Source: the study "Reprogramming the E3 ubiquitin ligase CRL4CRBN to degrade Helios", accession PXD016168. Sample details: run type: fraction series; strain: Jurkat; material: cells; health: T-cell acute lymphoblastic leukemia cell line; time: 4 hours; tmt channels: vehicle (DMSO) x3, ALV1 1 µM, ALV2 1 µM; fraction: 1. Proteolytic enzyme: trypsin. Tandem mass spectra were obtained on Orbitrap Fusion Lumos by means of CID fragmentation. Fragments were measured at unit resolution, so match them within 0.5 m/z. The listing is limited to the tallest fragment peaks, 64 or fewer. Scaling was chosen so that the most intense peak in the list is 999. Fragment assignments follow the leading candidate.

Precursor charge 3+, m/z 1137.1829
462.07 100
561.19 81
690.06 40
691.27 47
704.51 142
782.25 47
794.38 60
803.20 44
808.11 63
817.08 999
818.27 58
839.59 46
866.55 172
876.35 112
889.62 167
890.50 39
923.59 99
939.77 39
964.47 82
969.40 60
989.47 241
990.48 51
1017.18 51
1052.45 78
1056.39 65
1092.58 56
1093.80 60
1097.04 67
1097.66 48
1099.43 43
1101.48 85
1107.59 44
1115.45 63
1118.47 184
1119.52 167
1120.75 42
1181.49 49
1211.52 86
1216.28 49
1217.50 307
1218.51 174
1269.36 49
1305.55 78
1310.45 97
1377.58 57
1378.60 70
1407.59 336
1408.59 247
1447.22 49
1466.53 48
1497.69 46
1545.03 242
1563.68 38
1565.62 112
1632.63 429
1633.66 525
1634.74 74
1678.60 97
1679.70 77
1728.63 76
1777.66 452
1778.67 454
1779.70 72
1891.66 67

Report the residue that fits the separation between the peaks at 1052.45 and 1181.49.
The gap comes to 129.04. The residue that fits is glutamate (E), residue mass 129.04.

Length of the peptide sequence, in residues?
27 residues in total.

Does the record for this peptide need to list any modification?
Yes. Reportable: a TMT 6/10/11-plex tag on the N-terminus and carbamidomethylation on C10.

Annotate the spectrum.
794.38 y6+; 462.07 y7++ +E; 1052.45 y8+ +E; 1181.49 y9+ +E; 1310.45 y10+ +E; 1407.59 y11+ +P; 704.51 y11++; 1632.63 y13+ +PQ; 817.08 y13++; 866.55 y14++ +V; 1097.04 y18++; 876.35 b6+; 989.47 b7+ +L; 1118.47 b8+ +E; 1217.50 b9+ +V; 1377.58 b10+ +C[Carbamidomethyl]; 1563.68 b12+ +GE; 1678.60 b13+ +D; 1777.66 b14+ +V; 889.62 b14++; 923.59 y15++ or y7+; 1545.03 b25-H2O++ or b25-NH3++; 990.48 b7+ iso1; 1218.51 b9+ iso1; 1408.59 y11+ iso1; 1633.66 y13+ iso1; 1679.70 b13+ iso1; 1778.67 b14+ iso1

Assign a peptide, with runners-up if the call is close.
* [TMT6plex]-TDSDDLLEVC[Carbamidomethyl]GEDVPQPEEEEFETIER, near certain